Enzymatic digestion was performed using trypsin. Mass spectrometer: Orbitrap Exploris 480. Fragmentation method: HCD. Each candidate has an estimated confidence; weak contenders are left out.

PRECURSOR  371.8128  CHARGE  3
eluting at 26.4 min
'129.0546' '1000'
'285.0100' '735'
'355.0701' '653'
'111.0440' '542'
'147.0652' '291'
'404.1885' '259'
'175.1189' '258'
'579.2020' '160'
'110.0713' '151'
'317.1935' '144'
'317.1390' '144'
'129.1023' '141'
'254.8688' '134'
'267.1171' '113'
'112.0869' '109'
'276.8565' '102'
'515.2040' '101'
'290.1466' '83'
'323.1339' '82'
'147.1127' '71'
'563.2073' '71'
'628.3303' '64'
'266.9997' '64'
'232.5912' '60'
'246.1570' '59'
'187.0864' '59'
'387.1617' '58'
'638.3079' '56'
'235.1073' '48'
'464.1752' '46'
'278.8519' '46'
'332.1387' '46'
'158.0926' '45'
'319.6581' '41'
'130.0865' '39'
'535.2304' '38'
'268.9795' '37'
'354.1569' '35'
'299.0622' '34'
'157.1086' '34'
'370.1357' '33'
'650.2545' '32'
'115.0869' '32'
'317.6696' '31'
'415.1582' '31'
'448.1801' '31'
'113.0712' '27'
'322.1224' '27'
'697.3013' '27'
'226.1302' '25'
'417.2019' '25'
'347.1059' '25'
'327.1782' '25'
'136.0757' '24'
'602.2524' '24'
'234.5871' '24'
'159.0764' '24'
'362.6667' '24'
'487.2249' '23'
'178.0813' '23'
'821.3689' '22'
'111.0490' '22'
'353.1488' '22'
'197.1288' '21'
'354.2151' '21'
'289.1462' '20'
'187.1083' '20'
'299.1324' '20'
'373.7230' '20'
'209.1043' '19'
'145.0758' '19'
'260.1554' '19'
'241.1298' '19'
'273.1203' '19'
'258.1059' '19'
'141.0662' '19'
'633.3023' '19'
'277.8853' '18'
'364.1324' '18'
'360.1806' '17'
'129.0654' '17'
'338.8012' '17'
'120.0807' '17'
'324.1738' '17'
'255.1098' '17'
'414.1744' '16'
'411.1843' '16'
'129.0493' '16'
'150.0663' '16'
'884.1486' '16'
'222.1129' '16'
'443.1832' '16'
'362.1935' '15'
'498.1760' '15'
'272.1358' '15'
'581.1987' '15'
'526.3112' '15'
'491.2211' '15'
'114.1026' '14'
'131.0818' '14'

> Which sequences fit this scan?
RC(+57.02)M(+15.99)DMNDR
Conf.: 0.99
Runners-up: none

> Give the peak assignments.
404.1885 -> y3, 175.1189 -> y1, 579.2020 -> b4, 317.1390 -> b2, 112.0869 -> imm. R-NH3, 515.2040 -> b4-CH4SO, 290.1466 -> y2, 232.5912 -> b3(2+), 387.1617 -> y3-NH3, 464.1752 -> b3, 158.0926 -> y1-NH3, 535.2304 -> y4, 157.1086 -> y1-H2O, 650.2545 -> y5, 289.1462 -> a2, 299.1324 -> b2-H2O, 273.1203 -> y2-NH3, 150.0663 -> b2-H2O(2+), 272.1358 -> y2-H2O

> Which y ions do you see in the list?
y1, y2, y3, y4 and y5.

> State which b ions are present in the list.
b2, b3 and b4.

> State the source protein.
Formate--tetrahydrofolate ligase (fhs, A0A857DEV4), residues 167 to 174.